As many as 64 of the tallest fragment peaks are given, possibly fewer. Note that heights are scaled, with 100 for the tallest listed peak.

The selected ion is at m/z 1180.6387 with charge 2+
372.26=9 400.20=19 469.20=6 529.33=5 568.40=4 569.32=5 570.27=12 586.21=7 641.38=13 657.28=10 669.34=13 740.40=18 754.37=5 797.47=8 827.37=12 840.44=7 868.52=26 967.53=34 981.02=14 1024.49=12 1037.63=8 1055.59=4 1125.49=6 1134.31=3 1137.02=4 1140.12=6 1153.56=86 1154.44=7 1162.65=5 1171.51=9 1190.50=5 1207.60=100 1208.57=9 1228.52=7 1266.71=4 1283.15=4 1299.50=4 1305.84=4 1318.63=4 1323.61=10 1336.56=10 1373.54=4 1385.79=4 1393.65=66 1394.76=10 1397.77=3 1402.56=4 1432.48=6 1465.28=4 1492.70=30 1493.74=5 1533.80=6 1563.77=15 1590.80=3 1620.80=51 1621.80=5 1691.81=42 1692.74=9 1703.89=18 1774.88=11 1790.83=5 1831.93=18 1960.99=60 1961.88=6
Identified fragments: 529.33 -> y5; 586.21 -> y6 +G; 657.28 -> y7 +A; 827.37 -> y9 +GI; 1207.60 -> y13; 1336.56 -> y14 +E; 1393.65 -> y15 +G; 1492.70 -> y16 +V; 1563.77 -> y17 +A; 1620.80 -> y18 +G; 1691.81 -> y19 +A; 1790.83 -> y20 +V; 1960.99 -> y22 +P(+15.99)G; 981.02 -> y22 2+; 400.20 -> b2 +(+229.16)-GL; 570.27 -> b4 +P(+15.99)G; 669.34 -> b5 +V; 740.40 -> b6 +A; 797.47 -> b7 +G; 868.52 -> b8 +A; 967.53 -> b9 +V; 1024.49 -> b10 +G; 1153.56 -> b11 +E; 1266.71 -> b12 +P(+15.99); 1323.61 -> b13 +G; 1533.80 -> b15 +PL; 1590.80 -> b16 +G; 1703.89 -> b17 +I; 1774.88 -> b18 +A; 1831.93 -> b19 +G; 569.32 -> y6-NH3; 1190.50 -> y13-NH3; 1318.63 -> y14-H2O; 1402.56 -> b14-H2O; 372.26 -> a2; 641.38 -> a5; 840.44 -> a8; 1125.49 -> a11; 1171.51 -> prec-H2O 2+; 1154.44 -> b11 13C; 1208.57 -> y13 13C; 1394.76 -> y15 13C; 1493.74 -> y16 13C; 1621.80 -> y18 13C; 1692.74 -> y19 13C; 1961.88 -> y22 13C
Candidate: (+229.16)-GLP(+15.99)GVAGAVGEP(+15.99)GPLGIAGP(+15.99)P(+15.99)GAR
P(correct): 75%
Runners-up: something unlisted (prob. 25%)
Precursor neutral mass: 2359.263 Da

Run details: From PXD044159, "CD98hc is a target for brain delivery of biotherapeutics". organism=Homo sapiens. Protease: trypsin. Run on Orbitrap Fusion, fragmented with CID. Expect fragment mass errors of up to 0.5 m/z.